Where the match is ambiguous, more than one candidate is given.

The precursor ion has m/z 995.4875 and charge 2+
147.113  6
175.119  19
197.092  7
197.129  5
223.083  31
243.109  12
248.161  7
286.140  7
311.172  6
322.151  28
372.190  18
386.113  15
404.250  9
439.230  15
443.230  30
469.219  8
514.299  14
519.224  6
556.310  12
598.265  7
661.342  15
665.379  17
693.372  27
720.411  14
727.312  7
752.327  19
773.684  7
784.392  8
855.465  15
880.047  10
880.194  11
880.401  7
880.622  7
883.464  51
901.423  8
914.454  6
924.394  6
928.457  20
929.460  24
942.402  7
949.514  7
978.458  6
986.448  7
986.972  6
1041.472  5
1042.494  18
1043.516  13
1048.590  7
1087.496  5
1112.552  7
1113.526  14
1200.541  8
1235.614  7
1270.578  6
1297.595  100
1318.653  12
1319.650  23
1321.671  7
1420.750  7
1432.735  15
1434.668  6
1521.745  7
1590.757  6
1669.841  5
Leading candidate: [+27.9949]-GHVFEESQVAGTPMFVVK
P(correct): 0.80
Interpreted peaks:
147.113  6 y1+
175.119  19 ?
197.092  7 ?
197.129  5 ?
223.083  31 b2+
243.109  12 ?
248.161  7 ?
286.140  7 ?
311.172  6 ?
322.151  28 b3+
372.190  18 ?
386.113  15 ?
404.250  9 ?
439.230  15 ?
443.230  30 ?
469.219  8 b4+
514.299  14 ?
519.224  6 ?
556.310  12 ?
598.265  7 b5+
661.342  15 ?
665.379  17 ?
693.372  27 ?
720.411  14 y6+
727.312  7 b6+
752.327  19 ?
773.684  7 ?
784.392  8 ?
855.465  15 ?
880.047  10 ?
880.194  11 ?
880.401  7 ?
880.622  7 ?
883.464  51 ?
901.423  8 ?
914.454  6 ?
924.394  6 b8-H2O+
928.457  20 ?
929.460  24 ?
942.402  7 b8+
949.514  7 y9+
978.458  6 ?
986.448  7 ?
986.972  6 prec-NH3++
1041.472  5 b9+
1042.494  18 ?
1043.516  13 ?
1048.590  7 y10+
1087.496  5 ?
1112.552  7 ?
1113.526  14 ?
1200.541  8 ?
1235.614  7 ?
1270.578  6 b12+
1297.595  100 ?
1318.653  12 ?
1319.650  23 ?
1321.671  7 ?
1420.750  7 ?
1432.735  15 ?
1434.668  6 ?
1521.745  7 y14+
1590.757  6 ?
1669.841  5 ?

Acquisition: Species listed for the study: Homo sapiens and Mus musculus. PSD fractionation (sucrose/Triton/deoxycholate) or antibody immunoprecipitation from cortex lysate; SDS-PAGE, gel slices trypsin-digested, peptides extracted, stage-tip desalting; nanoLC (EASY-nLC1200) on Q Exactive Plus Orbitrap. Proteolytic enzyme: trypsin. Fragmentation used: HCD.